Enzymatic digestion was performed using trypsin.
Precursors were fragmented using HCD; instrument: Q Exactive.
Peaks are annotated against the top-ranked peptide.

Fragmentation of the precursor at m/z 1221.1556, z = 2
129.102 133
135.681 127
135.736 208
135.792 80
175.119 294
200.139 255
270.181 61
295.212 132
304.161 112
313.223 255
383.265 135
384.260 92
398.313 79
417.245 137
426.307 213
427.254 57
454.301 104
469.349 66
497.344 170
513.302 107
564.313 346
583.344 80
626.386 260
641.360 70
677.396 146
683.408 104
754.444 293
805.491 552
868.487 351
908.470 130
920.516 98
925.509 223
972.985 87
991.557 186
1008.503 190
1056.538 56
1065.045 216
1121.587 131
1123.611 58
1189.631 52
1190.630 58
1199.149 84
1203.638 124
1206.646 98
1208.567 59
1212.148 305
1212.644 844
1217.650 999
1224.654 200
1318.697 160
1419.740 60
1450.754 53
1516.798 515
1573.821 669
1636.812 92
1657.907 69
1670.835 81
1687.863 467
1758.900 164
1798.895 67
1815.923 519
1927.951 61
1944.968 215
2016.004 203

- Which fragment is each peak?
  y1 175.119, b2 200.139, b3-H2O 295.212, y2 304.161, b3 313.223, a4 398.313, y3 417.245, b4 426.307, internal IIAE 427.254, a5 469.349, b5 497.344, y4 564.313, b6 626.386, y5 677.396, b7 683.408, b8 754.444, y6 805.491, b9 868.487, y17++ 908.470, y7 920.516, b10 925.509, y18++ 972.985, y8 991.557, y19++ 1008.503, y20-NH3++ 1056.538, y20++ 1065.045, y21++ 1121.587, b12 1123.611, b13-H2O 1206.646, precursor-H2O++ 1212.148, precursor-NH3++ 1212.644, y10 1217.650, b13 1224.654, y11 1318.697, y12 1419.740, b15 1450.754, y13 1516.798, y14 1573.821, b17 1636.812, y15-NH3 1670.835, y15 1687.863, y16 1758.900, y17-NH3 1798.895, y17 1815.923, y18-NH3 1927.951, y18 1944.968, y19 2016.004

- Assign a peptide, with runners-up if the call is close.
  {"AKIIAEGANGPTTPEADKIFLER": "99%"}

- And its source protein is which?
  Glutamate dehydrogenase 2, mitochondrial (GLUD2, P49448), residues 398 to 420 (shared; other genes: 1).

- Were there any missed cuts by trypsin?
  2, namely after K2 and K18.

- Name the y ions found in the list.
  y1, y2, y3, y4, y5, y6, y7, y8, y10, y11, y12, y13, y14, y15, y16, y17, y18, y19, y20 and y21.

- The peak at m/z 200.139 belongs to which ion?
  You are looking at b2 at m/z 200.139, which corresponds to the first 2 residues (AK), charge 1+.